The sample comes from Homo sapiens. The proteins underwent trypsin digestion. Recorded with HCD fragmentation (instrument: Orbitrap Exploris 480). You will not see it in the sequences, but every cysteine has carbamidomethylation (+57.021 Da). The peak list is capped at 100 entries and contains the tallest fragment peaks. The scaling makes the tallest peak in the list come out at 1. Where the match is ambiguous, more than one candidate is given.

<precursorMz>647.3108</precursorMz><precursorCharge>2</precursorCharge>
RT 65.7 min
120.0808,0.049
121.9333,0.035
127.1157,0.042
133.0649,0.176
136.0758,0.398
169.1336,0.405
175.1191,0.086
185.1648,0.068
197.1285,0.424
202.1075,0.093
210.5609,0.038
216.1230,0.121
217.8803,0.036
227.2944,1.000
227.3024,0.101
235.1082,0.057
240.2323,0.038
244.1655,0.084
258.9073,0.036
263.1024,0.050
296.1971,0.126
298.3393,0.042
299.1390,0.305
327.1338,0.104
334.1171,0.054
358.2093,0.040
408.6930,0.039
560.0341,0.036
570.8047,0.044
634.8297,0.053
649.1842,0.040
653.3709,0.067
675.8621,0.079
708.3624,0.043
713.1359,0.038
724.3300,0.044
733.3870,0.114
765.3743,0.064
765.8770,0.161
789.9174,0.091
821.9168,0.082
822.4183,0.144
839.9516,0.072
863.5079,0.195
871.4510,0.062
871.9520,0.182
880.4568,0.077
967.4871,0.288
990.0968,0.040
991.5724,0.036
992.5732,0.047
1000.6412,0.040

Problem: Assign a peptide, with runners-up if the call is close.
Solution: YYSFFDLNPK (confidence 0.99)

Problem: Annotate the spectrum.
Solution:
120.0808,F immonium
136.0758,Y immonium
244.1655,y2
299.1390,a2
327.1338,b2
358.2093,y3
733.3870,y6
880.4568,y7
967.4871,y8

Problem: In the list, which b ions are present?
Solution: b2.

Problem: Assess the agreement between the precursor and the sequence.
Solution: -0.5 ppm, based on a calculated m/z of 647.3111.

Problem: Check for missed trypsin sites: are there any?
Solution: It has none.